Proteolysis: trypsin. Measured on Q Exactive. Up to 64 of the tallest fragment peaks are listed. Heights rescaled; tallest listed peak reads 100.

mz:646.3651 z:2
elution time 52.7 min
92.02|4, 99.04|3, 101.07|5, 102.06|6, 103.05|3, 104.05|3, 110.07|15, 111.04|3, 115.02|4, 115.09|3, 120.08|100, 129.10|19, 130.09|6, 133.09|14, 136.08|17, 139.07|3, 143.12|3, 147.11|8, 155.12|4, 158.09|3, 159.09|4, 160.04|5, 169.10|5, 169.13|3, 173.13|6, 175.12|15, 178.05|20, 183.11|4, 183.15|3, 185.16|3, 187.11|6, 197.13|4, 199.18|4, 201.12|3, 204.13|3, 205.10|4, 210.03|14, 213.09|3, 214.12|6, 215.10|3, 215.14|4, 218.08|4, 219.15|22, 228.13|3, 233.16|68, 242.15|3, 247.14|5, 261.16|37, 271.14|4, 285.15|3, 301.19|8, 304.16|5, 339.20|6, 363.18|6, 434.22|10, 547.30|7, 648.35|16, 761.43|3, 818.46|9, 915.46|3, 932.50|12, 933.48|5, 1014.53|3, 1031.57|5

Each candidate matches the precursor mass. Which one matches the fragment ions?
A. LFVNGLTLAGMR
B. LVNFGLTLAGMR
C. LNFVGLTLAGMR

Result: A, LFVNGLTLAGMR.

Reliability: confident
Explained peaks: imm F (120.08) | a2 (233.16) | b2 (261.16) | int(FV-CO) (219.15) | y6 (648.35) | y1 (175.12) | y9 (932.50) | y4 (434.22) | y8 (818.46) | y5 (547.30) | y3 (363.18) | int(VN) (214.12) | y10 (1031.57) | int(FV) (247.14) | int(LT-H2O) (197.13) | int(LT) (215.14) | int(VNG) (271.14) | int(NGL) (285.15) | imm M (104.05) | y1-NH3 (158.09) | y7 (761.43) | int(LAG) (242.15) | y9-NH3 (915.46)